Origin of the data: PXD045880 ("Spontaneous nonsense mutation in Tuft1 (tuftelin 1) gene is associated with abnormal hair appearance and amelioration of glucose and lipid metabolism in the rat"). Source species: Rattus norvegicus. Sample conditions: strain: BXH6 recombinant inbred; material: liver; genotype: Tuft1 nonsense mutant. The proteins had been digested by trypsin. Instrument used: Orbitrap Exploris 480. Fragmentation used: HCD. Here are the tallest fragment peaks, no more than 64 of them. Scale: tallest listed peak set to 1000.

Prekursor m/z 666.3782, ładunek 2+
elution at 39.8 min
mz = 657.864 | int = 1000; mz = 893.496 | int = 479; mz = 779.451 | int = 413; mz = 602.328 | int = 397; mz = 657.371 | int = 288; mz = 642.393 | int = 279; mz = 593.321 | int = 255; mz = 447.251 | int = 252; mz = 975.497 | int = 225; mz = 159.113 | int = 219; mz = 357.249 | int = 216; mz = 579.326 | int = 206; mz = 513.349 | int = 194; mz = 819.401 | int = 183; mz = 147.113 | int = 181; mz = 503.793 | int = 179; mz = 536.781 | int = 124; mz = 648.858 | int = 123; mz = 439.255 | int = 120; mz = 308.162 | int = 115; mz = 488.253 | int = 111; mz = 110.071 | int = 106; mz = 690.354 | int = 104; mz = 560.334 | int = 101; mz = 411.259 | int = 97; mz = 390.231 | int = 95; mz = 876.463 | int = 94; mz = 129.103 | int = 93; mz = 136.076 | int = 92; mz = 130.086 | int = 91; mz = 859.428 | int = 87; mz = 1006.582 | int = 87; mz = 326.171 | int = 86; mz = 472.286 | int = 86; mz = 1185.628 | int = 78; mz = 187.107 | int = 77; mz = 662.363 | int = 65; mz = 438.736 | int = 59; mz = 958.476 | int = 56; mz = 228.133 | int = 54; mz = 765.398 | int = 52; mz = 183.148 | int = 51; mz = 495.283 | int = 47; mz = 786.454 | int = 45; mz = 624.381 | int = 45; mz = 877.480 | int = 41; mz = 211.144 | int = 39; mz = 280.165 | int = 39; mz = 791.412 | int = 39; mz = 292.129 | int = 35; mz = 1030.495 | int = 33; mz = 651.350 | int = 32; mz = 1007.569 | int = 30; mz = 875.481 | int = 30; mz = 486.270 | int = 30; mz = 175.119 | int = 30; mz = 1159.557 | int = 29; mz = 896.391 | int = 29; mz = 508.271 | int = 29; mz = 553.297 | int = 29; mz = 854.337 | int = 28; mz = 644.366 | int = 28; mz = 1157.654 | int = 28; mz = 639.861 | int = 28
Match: (-17.03)-QTLLNHERPIK - very strong, 99%
Elemental formula: C59H98N18O17
Monoisotopic mass: 1330.7357 Da
Precursor mass error: +4.6 ppm
Explained intensity: 76%
Cleavages seen: 9 of 10
Protein match: Fibrinogen beta chain (Fgb, P14480)
Species: Rattus norvegicus
Residues whose order the peaks leave open: Q1-T2
Peak assignments:
| m/z | ion |
|---|---|
| 110.071 | H immonium |
| 129.103 | y1-H2O |
| 130.086 | y1-NH3 |
| 147.113 | y1 |
| 183.148 | internal-PI-CO |
| 211.144 | internal-PI |
| 228.133 | internal-LN |
| 308.162 | b3-H2O |
| 326.171 | b3 |
| 357.249 | y3 |
| 390.231 | y6++ |
| 411.259 | a4 |
| 438.736 | y7-NH3++ |
| 439.255 | b4 |
| 447.251 | y7++ |
| 488.253 | b8++ |
| 495.283 | y8-NH3++ |
| 503.793 | y8++ |
| 513.349 | y4 |
| 536.781 | b9++ |
| 553.297 | b5 |
| 560.334 | y9++ |
| 593.321 | b10++ |
| 624.381 | y5-H2O |
| 642.393 | y5 |
| 657.371 | precursor-H2O++ |
| 657.864 | precursor-NH3++ |
| 662.363 | a6 |
| 690.354 | b6 |
| 779.451 | y6 |
| 819.401 | b7 |
| 875.481 | y7-H2O |
| 876.463 | y7-NH3 |
| 893.496 | y7 |
| 958.476 | b8-NH3 |
| 975.497 | b8 |
| 1006.582 | y8 |
| 1185.628 | b10 |